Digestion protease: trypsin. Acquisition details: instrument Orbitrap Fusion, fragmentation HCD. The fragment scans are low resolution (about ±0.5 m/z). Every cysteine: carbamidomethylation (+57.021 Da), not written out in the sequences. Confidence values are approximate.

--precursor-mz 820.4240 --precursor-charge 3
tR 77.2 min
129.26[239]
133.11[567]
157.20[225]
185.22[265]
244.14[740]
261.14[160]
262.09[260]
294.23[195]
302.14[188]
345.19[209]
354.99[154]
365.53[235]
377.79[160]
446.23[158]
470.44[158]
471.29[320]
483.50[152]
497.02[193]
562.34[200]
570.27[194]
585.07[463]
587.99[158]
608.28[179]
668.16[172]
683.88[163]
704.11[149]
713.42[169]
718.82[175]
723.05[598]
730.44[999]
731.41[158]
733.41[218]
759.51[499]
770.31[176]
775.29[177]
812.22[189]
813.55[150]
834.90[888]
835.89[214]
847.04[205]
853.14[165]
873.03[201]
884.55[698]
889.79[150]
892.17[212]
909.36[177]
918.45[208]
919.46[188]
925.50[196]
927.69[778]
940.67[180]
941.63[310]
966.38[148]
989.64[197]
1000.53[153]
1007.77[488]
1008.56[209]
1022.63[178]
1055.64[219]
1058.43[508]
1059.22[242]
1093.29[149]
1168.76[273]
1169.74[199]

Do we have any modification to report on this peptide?
No modification to report.

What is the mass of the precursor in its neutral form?
Multiplying (m/z − 1.00728) by 3 gives a neutral mass of 2458.250 Da.

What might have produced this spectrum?
LACTCSVGDEVVLDGEALVKVPK (prob. 0.99)

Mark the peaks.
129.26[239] [n/a]
133.11[567] [n/a]
157.20[225] [a2]
185.22[265] [b2]
244.14[740] [y2]
261.14[160] [n/a]
262.09[260] [n/a]
294.23[195] [n/a]
302.14[188] [n/a]
345.19[209] [b3]
354.99[154] [n/a]
365.53[235] [n/a]
377.79[160] [y7 2+]
446.23[158] [b4]
470.44[158] [n/a]
471.29[320] [y4]
483.50[152] [n/a]
497.02[193] [n/a]
562.34[200] [n/a]
570.27[194] [n/a]
585.07[463] [y11 2+]
587.99[158] [b11-H2O 2+]
608.28[179] [n/a]
668.16[172] [n/a]
683.88[163] [y13 2+]
704.11[149] [n/a]
713.42[169] [n/a]
718.82[175] [n/a]
723.05[598] [n/a]
730.44[999] [n/a]
731.41[158] [n/a]
733.41[218] [n/a]
759.51[499] [y21 3+]
770.31[176] [n/a]
775.29[177] [n/a]
812.22[189] [n/a]
813.55[150] [n/a]
834.90[888] [y16 2+]
835.89[214] [n/a]
847.04[205] [n/a]
853.14[165] [n/a]
873.03[201] [n/a]
884.55[698] [n/a]
889.79[150] [n/a]
892.17[212] [n/a]
909.36[177] [n/a]
918.45[208] [n/a]
919.46[188] [n/a]
925.50[196] [n/a]
927.69[778] [y18 2+]
940.67[180] [y9]
941.63[310] [n/a]
966.38[148] [n/a]
989.64[197] [n/a]
1000.53[153] [n/a]
1007.77[488] [y19 2+]
1008.56[209] [n/a]
1022.63[178] [n/a]
1055.64[219] [y10]
1058.43[508] [y20 2+]
1059.22[242] [n/a]
1093.29[149] [n/a]
1168.76[273] [y11]
1169.74[199] [y11 isotope]

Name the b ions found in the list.
b2, b3 and b4.

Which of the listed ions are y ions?
y2, y4, y7, y9, y10, y11, y13, y16, y18, y19, y20 and y21.

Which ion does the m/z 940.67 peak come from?
m/z 940.67, ion y9, the last 9 residues (GEALVKVPK), charge 1+.